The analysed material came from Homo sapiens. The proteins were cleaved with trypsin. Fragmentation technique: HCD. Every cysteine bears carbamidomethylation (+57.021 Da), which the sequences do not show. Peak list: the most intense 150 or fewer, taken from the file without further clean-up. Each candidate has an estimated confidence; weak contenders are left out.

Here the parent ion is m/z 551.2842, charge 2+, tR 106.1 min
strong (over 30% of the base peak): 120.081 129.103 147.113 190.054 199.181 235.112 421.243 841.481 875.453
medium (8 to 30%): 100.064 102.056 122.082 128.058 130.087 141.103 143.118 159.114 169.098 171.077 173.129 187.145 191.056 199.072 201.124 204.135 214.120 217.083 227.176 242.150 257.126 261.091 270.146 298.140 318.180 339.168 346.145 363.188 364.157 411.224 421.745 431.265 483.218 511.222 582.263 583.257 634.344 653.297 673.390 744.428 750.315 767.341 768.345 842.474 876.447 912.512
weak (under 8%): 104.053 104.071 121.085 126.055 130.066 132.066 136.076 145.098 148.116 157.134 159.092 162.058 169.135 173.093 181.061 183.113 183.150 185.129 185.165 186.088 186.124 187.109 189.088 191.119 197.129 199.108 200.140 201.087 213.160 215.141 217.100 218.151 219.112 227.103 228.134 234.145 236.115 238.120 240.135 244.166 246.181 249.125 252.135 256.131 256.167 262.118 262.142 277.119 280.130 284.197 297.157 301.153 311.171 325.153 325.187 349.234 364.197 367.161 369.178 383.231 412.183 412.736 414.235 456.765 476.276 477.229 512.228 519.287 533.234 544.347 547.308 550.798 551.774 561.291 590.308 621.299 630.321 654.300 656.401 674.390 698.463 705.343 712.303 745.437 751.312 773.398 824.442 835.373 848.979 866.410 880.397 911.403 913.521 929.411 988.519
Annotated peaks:
- y1, 147.113
- y2, 204.135
- y3, 318.180
- y4, 431.265
- y5, 544.347
- y6, 673.390
- y7, 744.428
- y8, 841.481
- y8++, 421.243
- y9, 912.512
- y9++, 456.765
- b1, 190.054
- b2, 261.091
- y1-H2O, 129.103
- y1-NH3, 130.087
- y2-H2O, 186.124
- y2-NH3, 187.109
- y3-NH3, 301.153
- y4-NH3, 414.235
- b6-H2O, 653.297
- a1, 162.058
- prec-CH4SO++, 519.287
- APA internal, 240.135
- PAE-H2O internal, 280.130
- PAE internal, 298.140
- APAE internal, 369.178
- PAEI internal, 411.224
- immonium E, 102.056
- immonium M, 104.053
- y1 isotope, 148.116
- b1 isotope, 191.056
- y8++ isotope, 421.745
- b6-H2O isotope, 654.300
- y6 isotope, 674.390
- y7 isotope, 745.437
- y9 isotope, 913.521
Suggested sequence: (+42.01)-M(+15.99)APAEILNGK
Confidence: 99%
Competing matches: -
Molecular formula: C47H80N12O16S
Calculated monoisotopic mass: 1100.5536 Da
Mass error: +0.2 ppm
Bonds covered: 9 of 9
Protein's organism: Homo sapiens
Neutral mass: 1100.554 Da